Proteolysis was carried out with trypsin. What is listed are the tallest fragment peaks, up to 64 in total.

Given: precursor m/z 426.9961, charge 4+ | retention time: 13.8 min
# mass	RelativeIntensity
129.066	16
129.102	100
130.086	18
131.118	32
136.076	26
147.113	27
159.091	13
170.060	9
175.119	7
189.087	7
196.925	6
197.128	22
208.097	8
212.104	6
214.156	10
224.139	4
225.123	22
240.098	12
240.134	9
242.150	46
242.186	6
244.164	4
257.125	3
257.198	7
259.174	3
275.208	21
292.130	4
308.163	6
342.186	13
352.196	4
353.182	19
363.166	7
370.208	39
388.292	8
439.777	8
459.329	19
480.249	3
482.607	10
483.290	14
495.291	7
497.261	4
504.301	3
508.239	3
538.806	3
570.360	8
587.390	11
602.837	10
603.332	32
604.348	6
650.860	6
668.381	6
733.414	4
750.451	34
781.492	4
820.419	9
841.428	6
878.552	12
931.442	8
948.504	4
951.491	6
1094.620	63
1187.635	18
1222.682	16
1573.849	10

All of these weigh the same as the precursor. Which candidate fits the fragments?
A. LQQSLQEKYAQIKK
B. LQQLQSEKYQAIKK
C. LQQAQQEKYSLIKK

(B)

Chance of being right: 99%
Matched peaks: y1-H2O 129.102 | y1-NH3 130.086 | Imm-Y 136.076 | y1 147.113 | a2 214.156 | b2-H2O 224.139 | b2-NH3 225.123 | b2 242.150 | int. IK 242.186 | int. QQ 257.125 | y2-H2O 257.198 | y2 275.208 | int. YQ 292.130 | b3-H2O 352.196 | b3-NH3 353.182 | int. YQA 363.166 | b3 370.208 | y3 388.292 | y7^2 439.777 | y4 459.329 | b4 483.290 | y8-H2O^2 495.291 | y8^2 504.301 | int. SEKY 508.239 | y9-H2O^2 538.806 | y5-NH3 570.360 | y5 587.390 | y10-H2O^2 602.837 | y10-NH3^2 603.332 | y11^2 668.381 | y6 750.451 | y7 878.552 | y9 1094.620 | y10 1222.682